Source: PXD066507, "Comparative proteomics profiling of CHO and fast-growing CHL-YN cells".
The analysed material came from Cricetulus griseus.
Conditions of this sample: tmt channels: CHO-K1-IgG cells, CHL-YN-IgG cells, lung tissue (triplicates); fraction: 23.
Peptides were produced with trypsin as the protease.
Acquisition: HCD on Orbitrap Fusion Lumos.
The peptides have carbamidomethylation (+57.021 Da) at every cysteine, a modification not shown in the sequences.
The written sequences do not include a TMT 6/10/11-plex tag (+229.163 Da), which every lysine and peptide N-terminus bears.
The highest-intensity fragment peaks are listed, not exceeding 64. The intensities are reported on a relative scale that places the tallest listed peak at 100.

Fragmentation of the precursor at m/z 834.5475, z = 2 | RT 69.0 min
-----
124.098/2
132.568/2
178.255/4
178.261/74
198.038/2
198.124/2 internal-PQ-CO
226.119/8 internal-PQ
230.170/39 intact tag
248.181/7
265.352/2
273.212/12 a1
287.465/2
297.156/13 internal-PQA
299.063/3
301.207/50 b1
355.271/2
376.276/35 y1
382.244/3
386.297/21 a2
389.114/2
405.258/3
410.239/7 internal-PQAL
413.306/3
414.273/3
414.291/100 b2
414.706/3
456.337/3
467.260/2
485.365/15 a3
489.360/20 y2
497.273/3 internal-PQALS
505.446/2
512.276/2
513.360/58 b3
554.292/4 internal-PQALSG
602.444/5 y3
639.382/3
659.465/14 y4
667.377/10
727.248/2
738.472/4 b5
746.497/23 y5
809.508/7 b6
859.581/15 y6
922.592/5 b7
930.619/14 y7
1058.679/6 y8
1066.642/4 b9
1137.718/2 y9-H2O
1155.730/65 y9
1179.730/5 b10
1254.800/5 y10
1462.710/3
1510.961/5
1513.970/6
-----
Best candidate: AIVPQALSGIIK
Confidence: 99%
Could also be: none in contention
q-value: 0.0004
Neutral mass: 1667.080 Da